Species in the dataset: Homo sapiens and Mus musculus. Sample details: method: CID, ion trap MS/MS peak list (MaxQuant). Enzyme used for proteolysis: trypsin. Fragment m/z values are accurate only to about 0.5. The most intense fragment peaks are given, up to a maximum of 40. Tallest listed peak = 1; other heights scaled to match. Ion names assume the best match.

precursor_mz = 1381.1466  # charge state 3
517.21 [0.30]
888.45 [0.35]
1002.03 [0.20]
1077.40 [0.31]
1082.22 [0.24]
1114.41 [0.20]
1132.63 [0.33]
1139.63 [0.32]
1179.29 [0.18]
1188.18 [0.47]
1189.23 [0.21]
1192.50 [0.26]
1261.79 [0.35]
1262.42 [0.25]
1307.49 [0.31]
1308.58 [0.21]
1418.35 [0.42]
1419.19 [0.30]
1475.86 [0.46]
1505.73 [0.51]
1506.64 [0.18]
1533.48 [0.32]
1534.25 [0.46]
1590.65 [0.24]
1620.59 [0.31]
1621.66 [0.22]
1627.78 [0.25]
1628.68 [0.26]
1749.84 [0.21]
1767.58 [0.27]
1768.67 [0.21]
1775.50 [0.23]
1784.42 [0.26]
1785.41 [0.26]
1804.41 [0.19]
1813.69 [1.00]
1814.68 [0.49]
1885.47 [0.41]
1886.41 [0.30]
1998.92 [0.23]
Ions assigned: y5 at 517.21; y8 at 888.45; y10 at 1132.63; y14 at 1620.59; y20^2 at 1188.18; y24^2 at 1418.35; y25^2 at 1475.86; y26^2 at 1533.48; y27^2 at 1590.65; y30^2 at 1784.42; y32^2 at 1885.47; b9 at 1077.40; b10 at 1192.50; b11 at 1307.49; b15 at 1767.58; b18^2 at 1082.22; b19^2 at 1139.63; b21^2 at 1261.79; b25^2 at 1505.73; b27^2 at 1627.78; y19-H2O^2 or y10-H2O at 1114.41; y20-H2O^2 or y20-NH3^2 at 1179.29; y30-H2O^2 or y30-NH3^2 at 1775.50; b11 isotope at 1308.58; y14 isotope at 1621.66; b15 isotope at 1768.67
Plausible peptides:
1. KEDSDEEEDDDSEEDEEDDEDEDEDEDEIEPAAMK, carrying a sodium ion in place of a proton (+21.982 Da) at an undetermined site, probability 0.40
Precursor neutral mass: 4140.418 Da